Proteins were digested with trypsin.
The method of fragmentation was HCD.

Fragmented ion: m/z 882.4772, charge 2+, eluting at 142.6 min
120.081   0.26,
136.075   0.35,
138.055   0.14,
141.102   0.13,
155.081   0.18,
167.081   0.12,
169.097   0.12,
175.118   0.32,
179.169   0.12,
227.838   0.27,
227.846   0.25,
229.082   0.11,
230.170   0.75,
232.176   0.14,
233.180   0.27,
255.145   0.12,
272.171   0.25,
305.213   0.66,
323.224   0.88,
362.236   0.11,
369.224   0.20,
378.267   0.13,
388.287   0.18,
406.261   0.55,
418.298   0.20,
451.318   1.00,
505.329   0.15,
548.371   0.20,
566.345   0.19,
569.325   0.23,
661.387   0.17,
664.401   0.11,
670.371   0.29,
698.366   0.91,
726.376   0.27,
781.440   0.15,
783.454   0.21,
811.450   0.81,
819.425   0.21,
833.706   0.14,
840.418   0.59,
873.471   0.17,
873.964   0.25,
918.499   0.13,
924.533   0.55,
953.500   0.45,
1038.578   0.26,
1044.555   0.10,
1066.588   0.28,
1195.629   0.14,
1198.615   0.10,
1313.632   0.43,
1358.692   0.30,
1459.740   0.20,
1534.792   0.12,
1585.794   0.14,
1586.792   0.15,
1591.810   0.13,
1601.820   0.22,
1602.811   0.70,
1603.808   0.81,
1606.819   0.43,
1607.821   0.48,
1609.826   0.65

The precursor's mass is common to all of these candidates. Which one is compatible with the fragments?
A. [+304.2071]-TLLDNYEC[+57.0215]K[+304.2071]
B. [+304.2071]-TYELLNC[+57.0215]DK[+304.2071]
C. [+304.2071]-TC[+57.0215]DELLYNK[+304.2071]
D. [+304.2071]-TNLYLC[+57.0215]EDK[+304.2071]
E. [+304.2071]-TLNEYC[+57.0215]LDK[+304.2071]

Best fit: B

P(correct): 0.99
Marked peaks: y1+ at 451.318; y2+ at 566.345; y3+ at 726.376; y4+ at 840.418; y5+ at 953.500; y6+ at 1066.588; y7+ at 1195.629; y8+ at 1358.692; b1+ at 406.261; b2+ at 569.325; b3+ at 698.366; b4+ at 811.450; b5+ at 924.533; b6+ at 1038.578; b7+ at 1198.615; b8+ at 1313.632; a1+ at 378.267; a3+ at 670.371; a4+ at 783.454; p-H2O++ at 873.471; p-NH3++ at 873.964; imm Y at 136.075; cleaved tag at 305.213